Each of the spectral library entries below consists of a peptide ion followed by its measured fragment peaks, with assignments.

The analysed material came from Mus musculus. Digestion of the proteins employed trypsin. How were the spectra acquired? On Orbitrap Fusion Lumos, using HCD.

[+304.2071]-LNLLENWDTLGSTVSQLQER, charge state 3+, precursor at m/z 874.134
  120.08(17)
  136.08(8)
  158.96(7)
  159.09(59) (immonium W)
  175.12(28) (y1)
  178.26(92)
  216.10(6) (int. SQ)
  217.08(6) (int. DT)
  221.91(8)
  226.08(7)
  226.12(7)
  230.17(11)
  243.13(6) (int. LE)
  273.13(6) (int. NW-CO)
  287.14(6) (y2-NH3)
  301.13(10) (int. NW)
  302.11(7) (int. WD)
  304.16(8) (y2)
  305.21(15) (whole tag)
  306.11(11)
  368.12(8)
  379.76(14)
  385.15(9) (int. WDT-H2O)
  388.29(8)
  397.18(6)
  403.16(6) (int. WDT)
  415.19(9) (y3-NH3)
  416.16(6) (int. NWD)
  418.30(22) (b1)
  432.22(20) (y3)
  451.32(33)
  453.18(14)
  510.20(8)
  532.34(44) (b2)
  545.31(18) (y4)
  571.83(9)
  594.34(11)
  598.39(28)
  617.43(14) (a3)
  643.34(7)
  643.85(11)
  645.43(88) (b3)
  673.37(11) (y5)
  684.86(9)
  694.37(11)
  712.44(7)
  758.51(63) (b4)
  760.40(57) (y6)
  799.46(11)
  859.47(30) (y7)
  887.55(68) (b5)
  960.51(29) (y8)
  1001.59(69) (b6)
  1010.60(15)
  1047.54(35) (y9)
  1086.55(7) (y10-H2O)
  1087.55(10)
  1104.57(100) (y10)
  1187.67(8) (b7)
  1189.11(6)
  1217.65(19) (y11)
  1302.71(7) (b8)
  1318.70(21) (y12)
  1433.73(11) (y13)
Estimated probability: 99%